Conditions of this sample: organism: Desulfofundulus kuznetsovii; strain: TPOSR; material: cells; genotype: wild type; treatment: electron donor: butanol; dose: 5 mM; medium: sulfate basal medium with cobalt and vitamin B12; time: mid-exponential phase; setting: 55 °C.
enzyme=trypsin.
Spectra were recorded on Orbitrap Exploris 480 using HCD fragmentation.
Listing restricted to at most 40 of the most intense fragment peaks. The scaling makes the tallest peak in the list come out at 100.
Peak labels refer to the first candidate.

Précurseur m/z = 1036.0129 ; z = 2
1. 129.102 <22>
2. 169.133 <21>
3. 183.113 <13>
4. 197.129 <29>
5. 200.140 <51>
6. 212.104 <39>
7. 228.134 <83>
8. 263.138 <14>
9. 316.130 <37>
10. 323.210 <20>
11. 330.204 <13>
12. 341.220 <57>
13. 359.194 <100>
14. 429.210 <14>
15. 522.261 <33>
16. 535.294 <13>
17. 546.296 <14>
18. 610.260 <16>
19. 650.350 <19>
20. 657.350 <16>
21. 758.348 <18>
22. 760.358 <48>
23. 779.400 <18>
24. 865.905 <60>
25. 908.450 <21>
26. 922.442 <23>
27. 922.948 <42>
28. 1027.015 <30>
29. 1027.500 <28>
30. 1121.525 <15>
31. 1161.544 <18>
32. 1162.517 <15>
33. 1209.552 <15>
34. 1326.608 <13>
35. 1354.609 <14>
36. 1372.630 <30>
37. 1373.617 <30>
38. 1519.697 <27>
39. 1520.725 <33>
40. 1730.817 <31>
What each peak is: 169.13 int. PV-CO, 197.13 int. PV, 200.14 a2, 212.10 int. PN, 228.13 b2, 323.21 b3-H2O, 341.22 b3, 359.19 y4, 522.26 y5, 535.29 b5-NH3, 610.26 int. PNPWD, 650.35 y6, 760.36 y13^2, 779.40 y7, 865.91 y15^2, 908.45 y8, 922.44 y16^2, 922.95 y16^2 13C, 1027.02 parent-H2O^2, 1027.50 parent-NH3^2, 1121.53 y10, 1519.70 y13, 1730.82 y15
Sequence: QVLPNPWDNVEEKYPVGS 0.99
PTMs: none; Elemental formula: C94H139N23O30; Theoretical neutral mass: 2070.0058 Da; Matched intensity: 71%; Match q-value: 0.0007; Neutral mass: 2070.011 Da; Termini: one end was not made by the enzyme; Order not shown by the fragments: Q1-V2, P4-N5, P6-D8, N9-V10, P15-S18